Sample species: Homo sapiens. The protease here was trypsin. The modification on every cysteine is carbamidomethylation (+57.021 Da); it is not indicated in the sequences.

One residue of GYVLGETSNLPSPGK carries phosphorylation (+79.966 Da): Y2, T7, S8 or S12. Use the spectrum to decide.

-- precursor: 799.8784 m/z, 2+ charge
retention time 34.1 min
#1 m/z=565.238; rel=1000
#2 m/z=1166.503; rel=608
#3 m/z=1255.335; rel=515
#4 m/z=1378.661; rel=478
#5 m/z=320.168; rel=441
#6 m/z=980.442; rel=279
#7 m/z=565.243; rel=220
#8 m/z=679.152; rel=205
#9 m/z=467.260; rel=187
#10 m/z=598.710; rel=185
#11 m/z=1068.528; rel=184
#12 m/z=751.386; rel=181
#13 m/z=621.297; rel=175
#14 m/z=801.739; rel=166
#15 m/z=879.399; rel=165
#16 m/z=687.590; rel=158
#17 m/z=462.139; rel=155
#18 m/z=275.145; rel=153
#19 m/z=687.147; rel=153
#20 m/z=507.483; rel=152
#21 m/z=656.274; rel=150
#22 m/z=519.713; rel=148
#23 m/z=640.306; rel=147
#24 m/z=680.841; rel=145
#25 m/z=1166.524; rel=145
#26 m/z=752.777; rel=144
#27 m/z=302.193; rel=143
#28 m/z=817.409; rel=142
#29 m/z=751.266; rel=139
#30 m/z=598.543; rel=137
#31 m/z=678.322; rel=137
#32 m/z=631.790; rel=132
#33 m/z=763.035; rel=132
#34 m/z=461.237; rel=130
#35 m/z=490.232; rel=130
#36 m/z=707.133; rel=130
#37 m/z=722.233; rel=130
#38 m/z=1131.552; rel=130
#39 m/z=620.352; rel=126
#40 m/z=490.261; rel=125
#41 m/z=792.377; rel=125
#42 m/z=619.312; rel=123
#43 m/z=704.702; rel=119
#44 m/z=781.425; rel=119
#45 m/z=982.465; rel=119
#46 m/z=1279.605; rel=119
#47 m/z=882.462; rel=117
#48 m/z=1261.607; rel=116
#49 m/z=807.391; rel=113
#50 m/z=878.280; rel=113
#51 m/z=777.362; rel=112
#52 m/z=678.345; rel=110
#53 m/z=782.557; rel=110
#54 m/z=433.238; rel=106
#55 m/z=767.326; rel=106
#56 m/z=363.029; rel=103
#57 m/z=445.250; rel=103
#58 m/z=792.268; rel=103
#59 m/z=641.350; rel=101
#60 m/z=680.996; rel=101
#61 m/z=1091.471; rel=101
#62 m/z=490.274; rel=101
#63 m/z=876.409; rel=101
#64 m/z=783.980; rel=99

The site that agrees with y_5 at 565.238, y_6 at 678.322 and b_11 at 1131.552 is S12 and not S8. The observation of y_5 at 565.238, y_6 at 678.322 and y_8 at 879.399 is consistent with S12 and inconsistent with T7. On the basis of y_5 at 565.238, y_11 at 1166.503 and y_13 at 1378.661, the site that fits is S12, not Y2. The site is S12, and the peptide is written GYVLGETSNLPS[+79.9663]PGK.

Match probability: 99%
Assignments: b_4 = 433.24, y_5-H3PO4 = 467.26, b_5 = 490.26, y_5 = 565.24, b_6 = 619.31, y_12-NH3++ = 631.79, y_12++ = 640.31, y_6 = 678.32, y_13-H2O++ = 680.84, y_8-H3PO4 = 781.43, y_7 = 792.38, b_8 = 807.39, y_8 = 879.40, y_9-H3PO4 = 882.46, y_9 = 980.44, y_11-H3PO4 = 1068.53, y_10-H2O = 1091.47, b_11 = 1131.55, y_11 = 1166.50, y_12-H2O = 1261.61, y_12 = 1279.61, y_13 = 1378.66